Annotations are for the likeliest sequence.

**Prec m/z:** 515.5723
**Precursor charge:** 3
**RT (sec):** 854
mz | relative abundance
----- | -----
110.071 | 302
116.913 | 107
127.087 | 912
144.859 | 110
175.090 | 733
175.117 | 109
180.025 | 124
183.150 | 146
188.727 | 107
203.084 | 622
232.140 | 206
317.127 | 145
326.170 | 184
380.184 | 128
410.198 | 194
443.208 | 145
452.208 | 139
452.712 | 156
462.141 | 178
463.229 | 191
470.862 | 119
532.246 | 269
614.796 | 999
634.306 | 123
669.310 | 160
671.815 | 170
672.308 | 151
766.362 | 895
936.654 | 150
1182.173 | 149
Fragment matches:
  175.12 y1
  232.14 y2
  532.25 y6
  669.31 y7
  766.36 y8
  452.21 y9++
  614.80 y12++
  410.20 y12+++
  671.82 y13++
  203.08 b2
  317.13 b3
  443.21 y9-H2O++
  175.09 a2
  326.17 internal PID
  463.23 internal PIDH
  110.07 Imm-H
  452.71 y9++ isotope
Proposed sequence: AMNPIDHPHGGGEGR, 0.99
Elemental formula: C63H97N23O21S
Bonds covered: 8 of 14
Protein: Large ribosomal subunit protein uL2 (rplB, A1B030)
Location: 224-238
Species: Paracoccus denitrificans
Termini: one end was not made by the enzyme
Order taken from the database: A1-M2, P4-D6, G10-E13

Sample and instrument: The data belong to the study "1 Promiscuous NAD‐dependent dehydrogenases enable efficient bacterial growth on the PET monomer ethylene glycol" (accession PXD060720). Source species: Paracoccus denitrificans SD1. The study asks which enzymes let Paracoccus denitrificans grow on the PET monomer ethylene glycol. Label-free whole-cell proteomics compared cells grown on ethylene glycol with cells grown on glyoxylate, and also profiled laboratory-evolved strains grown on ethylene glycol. The sample: material: cells. The digesting enzyme was trypsin. Fragment spectra were generated by HCD and measured on Orbitrap Exploris 480.